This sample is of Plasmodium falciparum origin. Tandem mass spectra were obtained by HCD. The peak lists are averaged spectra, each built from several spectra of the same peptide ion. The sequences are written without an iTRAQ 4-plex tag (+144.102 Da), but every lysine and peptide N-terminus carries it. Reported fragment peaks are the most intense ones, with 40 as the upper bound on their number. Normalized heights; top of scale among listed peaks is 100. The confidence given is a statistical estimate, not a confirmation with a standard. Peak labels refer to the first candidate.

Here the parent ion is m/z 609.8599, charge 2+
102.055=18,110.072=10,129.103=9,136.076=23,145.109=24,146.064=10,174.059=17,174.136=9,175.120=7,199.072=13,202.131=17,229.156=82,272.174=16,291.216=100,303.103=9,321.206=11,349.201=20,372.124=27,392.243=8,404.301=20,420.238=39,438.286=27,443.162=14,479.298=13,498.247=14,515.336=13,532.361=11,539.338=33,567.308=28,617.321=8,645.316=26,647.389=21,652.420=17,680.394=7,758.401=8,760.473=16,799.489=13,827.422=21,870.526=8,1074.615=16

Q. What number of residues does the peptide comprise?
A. It has 8 residues.

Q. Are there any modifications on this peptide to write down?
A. No modifications to list.

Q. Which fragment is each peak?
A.
145.109 whole tag
174.136 a1
202.131 b1
291.216 y1
321.206 a2
349.201 b2
392.243 a3
420.238 b3
438.286 y2
539.338 y3
567.308 b4
652.420 y4
680.394 b5
799.489 y5
870.526 y6

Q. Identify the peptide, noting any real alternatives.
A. GFAFITFK
Chance of being right: 99%

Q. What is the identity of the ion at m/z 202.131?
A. The annotation at m/z 202.131 is b1, which stands for the first residue (G), charge 1+.

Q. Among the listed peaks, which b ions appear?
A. b1, b2, b3, b4 and b5.

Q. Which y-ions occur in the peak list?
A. y1, y2, y3, y4, y5 and y6.